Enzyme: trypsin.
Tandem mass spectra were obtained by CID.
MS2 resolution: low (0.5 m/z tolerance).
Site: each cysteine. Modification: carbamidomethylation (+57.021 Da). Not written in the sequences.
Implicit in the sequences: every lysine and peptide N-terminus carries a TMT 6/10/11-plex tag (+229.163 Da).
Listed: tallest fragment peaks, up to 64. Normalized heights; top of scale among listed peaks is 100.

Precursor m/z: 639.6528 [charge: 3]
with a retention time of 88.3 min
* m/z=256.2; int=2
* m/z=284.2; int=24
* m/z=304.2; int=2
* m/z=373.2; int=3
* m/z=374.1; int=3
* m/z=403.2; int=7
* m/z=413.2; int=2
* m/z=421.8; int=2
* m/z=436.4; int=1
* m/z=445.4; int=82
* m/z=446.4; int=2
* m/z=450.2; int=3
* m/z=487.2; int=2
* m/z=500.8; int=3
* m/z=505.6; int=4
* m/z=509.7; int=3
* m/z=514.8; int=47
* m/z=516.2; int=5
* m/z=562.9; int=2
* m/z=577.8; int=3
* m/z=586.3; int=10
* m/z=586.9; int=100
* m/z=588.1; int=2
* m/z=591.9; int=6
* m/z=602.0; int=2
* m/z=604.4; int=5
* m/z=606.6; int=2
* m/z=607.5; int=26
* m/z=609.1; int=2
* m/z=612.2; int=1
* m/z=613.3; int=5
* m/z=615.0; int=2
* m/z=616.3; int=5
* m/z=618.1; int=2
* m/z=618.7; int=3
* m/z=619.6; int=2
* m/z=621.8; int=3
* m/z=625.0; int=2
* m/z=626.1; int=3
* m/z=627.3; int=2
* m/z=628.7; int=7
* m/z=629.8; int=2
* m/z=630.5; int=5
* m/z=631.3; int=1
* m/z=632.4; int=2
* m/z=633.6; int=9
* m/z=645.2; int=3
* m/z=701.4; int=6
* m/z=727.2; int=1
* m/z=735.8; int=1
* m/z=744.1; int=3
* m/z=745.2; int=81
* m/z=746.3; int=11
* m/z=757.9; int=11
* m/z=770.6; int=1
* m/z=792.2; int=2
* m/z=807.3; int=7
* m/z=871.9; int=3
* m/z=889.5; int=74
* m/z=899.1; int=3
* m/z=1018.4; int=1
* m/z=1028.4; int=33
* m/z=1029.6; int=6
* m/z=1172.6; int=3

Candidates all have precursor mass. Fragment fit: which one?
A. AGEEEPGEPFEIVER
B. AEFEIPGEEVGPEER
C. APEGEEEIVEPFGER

A, that is, AGEEEPGEPFEIVER.

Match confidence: secure
Peak assignments: 304.2 y2, 403.2 y3, 445.4 y7++, 450.2 b7++, 487.2 b3, 509.7 y8++, 514.8 b8++, 516.2 y4, 586.9 y10++, 616.3 b4, 633.6 precursor-H2O+++, 645.2 y5, 701.4 b11++, 745.2 b5, 746.3 b5 isotope, 757.9 b12++, 807.3 b13++, 871.9 b14++, 889.5 y7, 1018.4 y8, 1028.4 b8, 1172.6 y10